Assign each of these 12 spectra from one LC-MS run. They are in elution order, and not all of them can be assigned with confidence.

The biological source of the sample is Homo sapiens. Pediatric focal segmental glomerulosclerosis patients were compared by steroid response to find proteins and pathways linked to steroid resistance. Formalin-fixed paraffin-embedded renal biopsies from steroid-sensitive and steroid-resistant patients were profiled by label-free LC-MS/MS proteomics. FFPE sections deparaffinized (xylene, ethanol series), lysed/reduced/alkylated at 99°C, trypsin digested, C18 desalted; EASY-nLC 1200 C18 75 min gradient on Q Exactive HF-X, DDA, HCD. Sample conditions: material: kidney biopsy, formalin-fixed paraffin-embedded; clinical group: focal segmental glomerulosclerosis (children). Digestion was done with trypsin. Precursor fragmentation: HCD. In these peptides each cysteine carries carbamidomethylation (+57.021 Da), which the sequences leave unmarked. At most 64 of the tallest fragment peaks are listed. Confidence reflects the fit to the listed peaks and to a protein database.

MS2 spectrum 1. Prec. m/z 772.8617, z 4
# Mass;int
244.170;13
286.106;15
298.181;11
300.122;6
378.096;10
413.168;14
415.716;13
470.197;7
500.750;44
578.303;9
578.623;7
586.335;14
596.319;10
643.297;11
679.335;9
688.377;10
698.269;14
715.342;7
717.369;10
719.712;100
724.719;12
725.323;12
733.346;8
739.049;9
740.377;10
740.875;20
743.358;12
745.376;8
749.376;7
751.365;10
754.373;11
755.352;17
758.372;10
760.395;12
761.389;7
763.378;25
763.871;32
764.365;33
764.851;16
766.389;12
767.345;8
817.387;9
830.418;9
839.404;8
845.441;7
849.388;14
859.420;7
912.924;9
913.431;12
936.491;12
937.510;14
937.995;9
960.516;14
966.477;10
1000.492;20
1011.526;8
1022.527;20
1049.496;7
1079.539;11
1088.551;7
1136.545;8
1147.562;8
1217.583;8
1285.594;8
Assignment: GPQGLQGQQGGAGPTGP(ox)P(ox)GEP(ox)GDP(ox)GP(ox)MGPIGSR - long shot, 15% or GPQGLQGQQGGAGPTGP(ox)P(ox)GEP(ox)GDP(ox)GPM(ox)GPIGSR - long shot, 15%
The doubt is over which residue is modified.
Fragment annotation (best match): 586.335 (y6) | 717.369 (y7) | 830.418 (y8) | 415.716 (y8(2+)) | 1000.492 (y10) | 500.750 (y10(2+)) | 1285.594 (y13) | 643.297 (y13(2+)) | 849.388 (y17(2+)) | 766.389 (b8) | 1079.539 (b12) | 1136.545 (b13) | 286.106 (P(ox)GD internal) | 300.122 (P(ox)GE internal) | 413.168 (P(ox)P(ox)GE internal)

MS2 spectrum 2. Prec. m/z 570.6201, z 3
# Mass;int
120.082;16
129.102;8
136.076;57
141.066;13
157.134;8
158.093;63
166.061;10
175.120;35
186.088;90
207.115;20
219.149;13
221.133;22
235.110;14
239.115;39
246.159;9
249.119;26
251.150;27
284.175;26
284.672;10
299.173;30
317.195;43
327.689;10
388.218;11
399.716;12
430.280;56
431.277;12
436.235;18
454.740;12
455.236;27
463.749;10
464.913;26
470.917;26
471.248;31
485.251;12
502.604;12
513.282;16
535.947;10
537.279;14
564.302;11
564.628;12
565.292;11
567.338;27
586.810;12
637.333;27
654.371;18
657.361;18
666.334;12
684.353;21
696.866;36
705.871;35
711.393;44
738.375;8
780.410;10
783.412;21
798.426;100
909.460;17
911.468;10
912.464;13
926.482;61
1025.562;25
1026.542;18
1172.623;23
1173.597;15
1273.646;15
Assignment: no peptide assigned

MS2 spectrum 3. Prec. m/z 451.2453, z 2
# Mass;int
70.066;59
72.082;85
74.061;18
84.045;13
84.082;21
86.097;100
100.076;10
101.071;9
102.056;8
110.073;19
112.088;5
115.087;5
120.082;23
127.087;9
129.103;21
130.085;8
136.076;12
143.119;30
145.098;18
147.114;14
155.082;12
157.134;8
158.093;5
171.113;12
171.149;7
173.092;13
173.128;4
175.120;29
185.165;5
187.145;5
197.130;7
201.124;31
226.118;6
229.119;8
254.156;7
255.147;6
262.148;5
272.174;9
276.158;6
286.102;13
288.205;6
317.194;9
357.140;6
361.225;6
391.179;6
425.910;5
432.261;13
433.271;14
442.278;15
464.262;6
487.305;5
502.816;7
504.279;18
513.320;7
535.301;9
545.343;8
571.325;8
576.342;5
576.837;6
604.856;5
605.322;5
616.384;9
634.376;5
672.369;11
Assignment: (fo)-EQALAVSR - likely, 70%
Fragment annotation: 175.120 (y1) | 262.148 (y2) | 361.225 (y3) | 432.261 (y4) | 545.343 (y5) | 616.384 (y6) | 286.102 (b2) | 357.140 (b3) | 158.093 (y1-17) | 72.082 (imm(V)) | 84.045 (imm(E-18)) | 86.097 (imm(L/I)) | 101.071 (imm(Q)) | 102.056 (imm(E)) | 112.088 (imm(R-17))

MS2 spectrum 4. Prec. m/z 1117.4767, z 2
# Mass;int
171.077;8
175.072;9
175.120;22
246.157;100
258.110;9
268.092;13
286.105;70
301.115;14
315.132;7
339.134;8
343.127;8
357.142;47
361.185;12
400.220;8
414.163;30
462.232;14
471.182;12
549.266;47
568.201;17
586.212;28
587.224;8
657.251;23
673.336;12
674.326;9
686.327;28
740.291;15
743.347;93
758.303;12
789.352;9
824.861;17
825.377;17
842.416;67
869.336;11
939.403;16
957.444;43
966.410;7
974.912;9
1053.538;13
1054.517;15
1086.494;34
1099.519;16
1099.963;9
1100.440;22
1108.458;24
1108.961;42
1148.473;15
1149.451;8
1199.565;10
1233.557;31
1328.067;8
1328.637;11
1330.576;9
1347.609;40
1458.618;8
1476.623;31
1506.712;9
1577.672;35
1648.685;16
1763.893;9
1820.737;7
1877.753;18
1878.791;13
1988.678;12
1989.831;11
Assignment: (fo)-EQAGGDATENFEDVGHSTDAR - very likely, 90%
Fragment annotation: 175.120 (y1) | 246.157 (y2) | 361.185 (y3) | 462.232 (y4) | 549.266 (y5) | 686.327 (y6) | 743.347 (y7) | 842.416 (y8) | 957.444 (y9) | 1086.494 (y10) | 1233.557 (y11) | 1347.609 (y12) | 1476.623 (y13) | 1577.672 (y14) | 789.352 (y14(2+)) | 824.861 (y15(2+)) | 939.403 (y18(2+)) | 974.912 (y19(2+)) | 286.105 (b2) | 357.142 (b3) | 414.163 (b4) | 471.182 (b5) | 586.212 (b6) | 657.251 (b7) | 758.303 (b8) | 825.377 (y8-17) | 1330.576 (y12-17) | 1458.618 (y13-18) | 966.410 (y19-17(2+)) | 268.092 (b2-18) | 339.134 (b3-18) | 568.201 (b6-18) | 740.291 (b8-18) | 869.336 (b9-18) | 258.110 (a2) | 1108.458 (precursor-18(2+)) | 1108.961 (precursor-17(2+)) | 301.115 (AGGD internal)

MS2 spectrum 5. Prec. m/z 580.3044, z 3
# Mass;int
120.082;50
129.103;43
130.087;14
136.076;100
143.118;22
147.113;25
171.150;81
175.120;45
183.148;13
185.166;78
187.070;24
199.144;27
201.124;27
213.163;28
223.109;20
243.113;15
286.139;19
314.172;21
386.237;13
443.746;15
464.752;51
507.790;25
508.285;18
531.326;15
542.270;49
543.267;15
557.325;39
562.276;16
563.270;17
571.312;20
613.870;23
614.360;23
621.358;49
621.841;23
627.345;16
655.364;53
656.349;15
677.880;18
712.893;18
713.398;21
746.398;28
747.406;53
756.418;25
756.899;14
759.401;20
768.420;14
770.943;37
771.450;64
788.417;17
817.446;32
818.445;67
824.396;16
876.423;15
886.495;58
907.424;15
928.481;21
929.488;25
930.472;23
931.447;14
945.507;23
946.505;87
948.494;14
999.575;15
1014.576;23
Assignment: YSDM(ox)IVAAIQAEK(me)NR - long shot, 30% or YSDM(ox)IVAAIQAE(me)KNR - long shot, 10%
The doubt is over which residue is modified.
Fragment annotation (best match): 175.120 (y1) | 1014.576 (y9) | 507.790 (y9(2+)) | 557.325 (y10(2+)) | 613.870 (y11(2+)) | 788.417 (y14(2+)) | 756.418 (y14-64(2+)) | 223.109 (a2) | 136.076 (imm(Y))

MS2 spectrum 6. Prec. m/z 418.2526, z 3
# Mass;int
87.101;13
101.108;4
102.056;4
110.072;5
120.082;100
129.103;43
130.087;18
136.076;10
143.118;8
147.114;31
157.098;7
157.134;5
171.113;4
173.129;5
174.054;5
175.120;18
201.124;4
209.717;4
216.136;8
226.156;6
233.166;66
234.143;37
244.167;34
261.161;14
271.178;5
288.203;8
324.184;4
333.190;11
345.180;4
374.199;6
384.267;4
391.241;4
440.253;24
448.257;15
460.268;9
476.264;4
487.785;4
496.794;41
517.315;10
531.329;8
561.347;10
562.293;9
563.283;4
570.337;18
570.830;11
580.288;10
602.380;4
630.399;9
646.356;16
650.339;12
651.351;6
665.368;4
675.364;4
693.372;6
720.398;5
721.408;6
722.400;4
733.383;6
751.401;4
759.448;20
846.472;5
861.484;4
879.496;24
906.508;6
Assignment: LFIGGK(me)FVE(me)SK - likely, 75%
Fragment annotation: 147.114 (y1) | 234.143 (y2) | 879.496 (y8) | 440.253 (y8(2+)) | 496.794 (y9(2+)) | 261.161 (b2) | 630.399 (b6) | 129.103 (y1-18) | 130.087 (y1-17) | 216.136 (y2-18) | 861.484 (y8-18) | 487.785 (y9-18(2+)) | 233.166 (a2) | 143.118 (IG-28 internal) | 171.113 (IG internal) | 101.108 (imm(K)) | 120.082 (imm(F))

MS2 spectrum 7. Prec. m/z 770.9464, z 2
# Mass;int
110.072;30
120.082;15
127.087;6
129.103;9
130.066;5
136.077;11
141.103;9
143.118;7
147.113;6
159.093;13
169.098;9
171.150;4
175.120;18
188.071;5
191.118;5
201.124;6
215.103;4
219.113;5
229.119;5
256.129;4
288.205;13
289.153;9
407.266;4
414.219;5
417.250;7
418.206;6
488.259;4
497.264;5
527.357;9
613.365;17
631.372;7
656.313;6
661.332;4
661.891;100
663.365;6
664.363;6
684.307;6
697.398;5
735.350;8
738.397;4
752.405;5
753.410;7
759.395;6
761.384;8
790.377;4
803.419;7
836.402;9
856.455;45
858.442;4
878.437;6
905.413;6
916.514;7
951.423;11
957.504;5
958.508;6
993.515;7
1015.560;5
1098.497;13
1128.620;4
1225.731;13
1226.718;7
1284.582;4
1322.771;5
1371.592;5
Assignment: FAPPLVIK(me)EDELR - toss-up, 55% or FAPPLVIKE(me)DELR - long shot, 20% or FAPPLVIKED(me)ELR - long shot, 15%
The doubt is over which residue is modified.
Fragment annotation (best match): 175.120 (y1) | 288.205 (y2) | 417.250 (y3) | 803.419 (y6) | 916.514 (y7) | 1225.731 (y10) | 613.365 (y10(2+)) | 1322.771 (y11) | 661.891 (y11(2+)) | 697.398 (y12(2+)) | 219.113 (b2) | 191.118 (a2) | 407.266 (PPLV internal) | 120.082 (imm(F))

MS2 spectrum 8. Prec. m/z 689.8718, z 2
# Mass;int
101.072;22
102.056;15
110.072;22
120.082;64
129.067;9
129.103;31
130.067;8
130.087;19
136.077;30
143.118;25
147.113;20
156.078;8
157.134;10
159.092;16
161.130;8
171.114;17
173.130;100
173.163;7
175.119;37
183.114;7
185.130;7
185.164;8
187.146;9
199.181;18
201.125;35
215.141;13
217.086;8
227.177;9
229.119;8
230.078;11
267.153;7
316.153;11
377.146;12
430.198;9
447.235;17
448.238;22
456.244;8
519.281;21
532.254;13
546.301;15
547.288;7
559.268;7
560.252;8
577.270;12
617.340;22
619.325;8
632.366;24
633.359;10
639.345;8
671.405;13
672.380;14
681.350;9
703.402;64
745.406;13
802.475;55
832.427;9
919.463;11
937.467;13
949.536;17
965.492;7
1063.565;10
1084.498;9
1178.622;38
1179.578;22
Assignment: TVDNFVALATGE(me)K - very likely, 85%
Fragment annotation: 147.113 (y1) | 448.238 (y4) | 519.281 (y5) | 632.366 (y6) | 703.402 (y7) | 802.475 (y8) | 949.536 (y9) | 1063.565 (y10) | 1178.622 (y11) | 639.345 (y12(2+)) | 201.125 (b2) | 316.153 (b3) | 430.198 (b4) | 577.270 (b5) | 129.103 (y1-18) | 130.087 (y1-17) | 183.114 (b2-18) | 173.130 (a2) | 681.350 (precursor-17(2+)) | 143.118 (VA-28 internal) | 157.134 (AL-28 internal) | 171.114 (VA internal) | 185.130 (AL internal) | 230.078 (DN internal) | 377.146 (DNF internal) | 120.082 (imm(F))

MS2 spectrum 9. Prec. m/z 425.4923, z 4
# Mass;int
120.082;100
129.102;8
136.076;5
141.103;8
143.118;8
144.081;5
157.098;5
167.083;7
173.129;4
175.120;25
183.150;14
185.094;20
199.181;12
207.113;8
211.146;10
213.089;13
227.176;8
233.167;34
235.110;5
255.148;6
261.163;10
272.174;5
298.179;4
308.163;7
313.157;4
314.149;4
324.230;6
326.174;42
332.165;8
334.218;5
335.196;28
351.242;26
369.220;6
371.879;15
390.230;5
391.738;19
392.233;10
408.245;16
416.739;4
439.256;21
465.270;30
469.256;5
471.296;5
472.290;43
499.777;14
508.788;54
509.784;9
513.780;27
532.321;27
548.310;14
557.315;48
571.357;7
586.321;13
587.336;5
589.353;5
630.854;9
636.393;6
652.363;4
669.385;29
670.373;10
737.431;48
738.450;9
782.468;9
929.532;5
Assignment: DPILFPSFIHSQK(me)R - very likely, 85%
Fragment annotation: 175.120 (y1) | 532.321 (y4) | 669.385 (y5) | 335.196 (y5(2+)) | 782.468 (y6) | 391.738 (y6(2+)) | 929.532 (y7) | 465.270 (y7(2+)) | 508.788 (y8(2+)) | 557.315 (y9(2+)) | 371.879 (y9(3+)) | 630.854 (y10(2+)) | 213.089 (b2) | 326.174 (b3) | 439.256 (b4) | 586.321 (b5) | 652.363 (y5-17) | 499.777 (y8-18(2+)) | 548.310 (y9-18(2+)) | 308.163 (b3-18) | 185.094 (a2) | 298.179 (a3) | 183.150 (PI-28 internal) | 199.181 (IL-28 internal) | 207.113 (SF-28 internal) | 211.146 (PI internal) | 227.176 (IL internal) | 233.167 (LF-28 internal) | 235.110 (SF internal) | 261.163 (LF internal) | 314.149 (FPS-18 internal) | 324.230 (PIL internal) | 332.165 (FPS internal) | 471.296 (PILF internal) | 120.082 (imm(F))

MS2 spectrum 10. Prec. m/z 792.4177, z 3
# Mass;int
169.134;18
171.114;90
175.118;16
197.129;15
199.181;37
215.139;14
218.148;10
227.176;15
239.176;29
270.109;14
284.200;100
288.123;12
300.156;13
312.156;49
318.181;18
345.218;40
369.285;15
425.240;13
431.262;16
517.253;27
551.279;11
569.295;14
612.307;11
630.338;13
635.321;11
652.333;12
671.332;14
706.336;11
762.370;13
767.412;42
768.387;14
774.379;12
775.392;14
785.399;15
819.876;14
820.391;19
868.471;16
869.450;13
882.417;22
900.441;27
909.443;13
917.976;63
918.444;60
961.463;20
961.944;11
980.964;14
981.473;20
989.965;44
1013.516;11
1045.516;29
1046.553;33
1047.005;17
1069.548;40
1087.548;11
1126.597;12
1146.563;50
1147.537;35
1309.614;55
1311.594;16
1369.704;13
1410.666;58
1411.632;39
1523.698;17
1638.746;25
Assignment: no confident match

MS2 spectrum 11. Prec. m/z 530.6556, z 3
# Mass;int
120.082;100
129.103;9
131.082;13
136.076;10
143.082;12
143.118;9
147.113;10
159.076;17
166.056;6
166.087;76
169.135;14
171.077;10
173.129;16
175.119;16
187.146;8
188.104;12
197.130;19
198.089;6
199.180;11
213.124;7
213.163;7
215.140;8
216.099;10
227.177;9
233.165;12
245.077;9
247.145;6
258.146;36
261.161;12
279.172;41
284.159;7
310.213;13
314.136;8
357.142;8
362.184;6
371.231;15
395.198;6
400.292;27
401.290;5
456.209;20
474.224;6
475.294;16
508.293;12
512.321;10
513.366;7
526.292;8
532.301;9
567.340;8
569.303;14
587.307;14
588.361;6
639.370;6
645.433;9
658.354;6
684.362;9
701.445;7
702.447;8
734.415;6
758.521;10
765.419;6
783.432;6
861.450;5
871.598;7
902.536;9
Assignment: unidentified

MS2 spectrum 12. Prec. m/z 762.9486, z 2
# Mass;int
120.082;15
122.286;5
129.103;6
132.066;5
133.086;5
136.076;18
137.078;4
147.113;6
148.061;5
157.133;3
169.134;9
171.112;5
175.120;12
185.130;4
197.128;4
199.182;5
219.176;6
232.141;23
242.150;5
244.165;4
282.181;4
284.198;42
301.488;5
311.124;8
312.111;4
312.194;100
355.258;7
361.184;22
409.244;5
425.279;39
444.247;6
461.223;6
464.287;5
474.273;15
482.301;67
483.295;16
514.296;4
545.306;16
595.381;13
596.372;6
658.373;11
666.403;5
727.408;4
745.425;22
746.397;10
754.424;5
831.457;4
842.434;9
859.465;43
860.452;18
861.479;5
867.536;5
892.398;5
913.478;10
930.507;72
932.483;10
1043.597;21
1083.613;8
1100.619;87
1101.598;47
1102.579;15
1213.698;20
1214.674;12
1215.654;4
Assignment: (fo)-LGLLGLANSLAIEGR - very likely, 85%
Fragment annotation: 175.120 (y1) | 232.141 (y2) | 361.184 (y3) | 474.273 (y4) | 545.306 (y5) | 745.425 (y7) | 859.465 (y8) | 930.507 (y9) | 1043.597 (y10) | 1100.619 (y11) | 1213.698 (y12) | 312.194 (b3) | 425.279 (b4) | 482.301 (b5) | 595.381 (b6) | 727.408 (y7-18) | 842.434 (y8-17) | 913.478 (y9-17) | 464.287 (b5-18) | 171.112 (a2) | 284.198 (a3) | 754.424 (precursor-17(2+)) | 157.133 (LA-28 internal) | 185.130 (LA internal) | 242.150 (GLA internal)